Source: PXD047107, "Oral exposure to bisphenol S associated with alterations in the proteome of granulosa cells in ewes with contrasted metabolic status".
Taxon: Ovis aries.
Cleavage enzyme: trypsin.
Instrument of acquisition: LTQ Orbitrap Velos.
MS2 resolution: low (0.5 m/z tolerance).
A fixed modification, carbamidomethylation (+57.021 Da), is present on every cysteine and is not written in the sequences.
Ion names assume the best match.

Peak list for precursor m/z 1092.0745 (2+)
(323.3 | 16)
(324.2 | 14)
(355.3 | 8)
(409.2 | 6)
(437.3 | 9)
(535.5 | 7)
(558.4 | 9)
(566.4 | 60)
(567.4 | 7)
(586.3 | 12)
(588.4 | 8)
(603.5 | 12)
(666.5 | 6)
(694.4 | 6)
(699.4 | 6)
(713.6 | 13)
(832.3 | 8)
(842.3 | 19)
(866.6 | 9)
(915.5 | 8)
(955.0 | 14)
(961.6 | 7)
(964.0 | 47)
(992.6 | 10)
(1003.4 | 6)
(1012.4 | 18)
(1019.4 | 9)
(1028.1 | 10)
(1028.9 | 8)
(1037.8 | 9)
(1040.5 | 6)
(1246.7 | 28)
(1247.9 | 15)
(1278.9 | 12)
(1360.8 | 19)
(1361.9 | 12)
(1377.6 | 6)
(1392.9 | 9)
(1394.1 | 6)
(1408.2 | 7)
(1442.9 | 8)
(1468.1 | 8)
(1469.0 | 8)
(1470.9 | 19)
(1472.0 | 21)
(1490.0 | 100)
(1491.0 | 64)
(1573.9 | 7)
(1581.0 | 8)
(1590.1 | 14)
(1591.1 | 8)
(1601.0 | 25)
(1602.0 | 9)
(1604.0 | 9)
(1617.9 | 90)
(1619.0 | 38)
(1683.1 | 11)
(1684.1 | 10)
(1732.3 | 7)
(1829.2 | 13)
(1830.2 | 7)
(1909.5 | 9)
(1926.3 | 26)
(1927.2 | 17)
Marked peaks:
mz,ion
566.4,y5
713.6,y6 +F
1468.1,y14
1581.0,y15 +L
1732.3,y16 +E[+21.9819]
866.6,y16 2+
1829.2,y17 +P
915.5,y17 2+
1926.3,y18 +P
964.0,y18 2+
1012.4,y19 2+ +P
355.3,b3 +CPP
603.5,b5 +PE[+21.9819]
1470.9,b14
1617.9,b15 +F
1019.4,b19 2+
1003.4,y19-H2O 2+
699.4,b6-NH3
961.6,b18-H2O 2+
1442.9,a14
567.4,y5 iso1
1469.0,y14 iso1
1472.0,b14 iso1
1619.0,b15 iso1
1830.2,y17 iso1
1927.2,y18 iso1
Sequences that fit:
1. CPPPELPGGPSVFIFPPKPK with a sodium ion in place of a proton (+21.982 Da) (unlocalised), probability 40%
Neutral mass: 2182.134 Da